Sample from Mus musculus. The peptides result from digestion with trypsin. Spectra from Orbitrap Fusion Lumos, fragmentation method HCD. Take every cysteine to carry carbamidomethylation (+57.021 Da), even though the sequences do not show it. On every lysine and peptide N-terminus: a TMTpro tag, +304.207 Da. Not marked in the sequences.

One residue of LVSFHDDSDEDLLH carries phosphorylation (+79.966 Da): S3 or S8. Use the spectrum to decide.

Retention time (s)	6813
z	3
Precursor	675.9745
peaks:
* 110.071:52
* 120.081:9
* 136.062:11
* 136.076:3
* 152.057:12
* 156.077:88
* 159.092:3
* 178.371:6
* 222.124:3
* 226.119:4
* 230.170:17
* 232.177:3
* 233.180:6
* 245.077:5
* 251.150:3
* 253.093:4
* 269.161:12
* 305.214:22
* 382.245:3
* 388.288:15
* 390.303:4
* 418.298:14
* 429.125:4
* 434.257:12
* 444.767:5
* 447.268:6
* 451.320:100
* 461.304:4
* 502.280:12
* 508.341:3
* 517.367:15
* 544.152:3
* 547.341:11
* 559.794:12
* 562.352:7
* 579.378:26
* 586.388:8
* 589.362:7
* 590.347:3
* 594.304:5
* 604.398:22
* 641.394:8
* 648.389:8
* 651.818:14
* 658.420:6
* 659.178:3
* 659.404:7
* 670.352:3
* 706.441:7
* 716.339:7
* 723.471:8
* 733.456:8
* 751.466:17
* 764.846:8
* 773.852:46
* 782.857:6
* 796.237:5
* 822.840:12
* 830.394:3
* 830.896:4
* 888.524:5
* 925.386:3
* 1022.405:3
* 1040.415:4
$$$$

Site: S8. Peptide: LVSFHDDS[+79.9663]DEDLLH. The ions b7++ at 559.794, b3 at 604.398 and b4 at 751.466 fit S8 and not S3.

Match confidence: almost certain, 99%
Assigned peaks: y1 at 156.077, imm H at 110.071, b11-H3PO4++ at 773.852, b3 at 604.398, tag ion at 305.214, b4 at 751.466, b2 at 517.367, b1 at 418.298, b9-H3PO4++ at 651.818, b7++ at 559.794, y2 at 269.161, b11++ at 822.840, b6++ at 502.280, imm F at 120.081, b3-H2O at 586.388, a4 at 723.471, b4-H2O at 733.456, b10-H3PO4++ at 716.339, b5++ at 444.767, b5 at 888.524, internal DE at 245.077, b8-H3PO4++ at 594.304, internal HD at 253.093, y9-H3PO4 at 1040.415, b12-H3PO4++ M+1 at 830.896, a1 at 390.303, y2-H2O at 251.150, y8-H3PO4 at 925.386, b12-H3PO4++ at 830.394, y3 at 382.245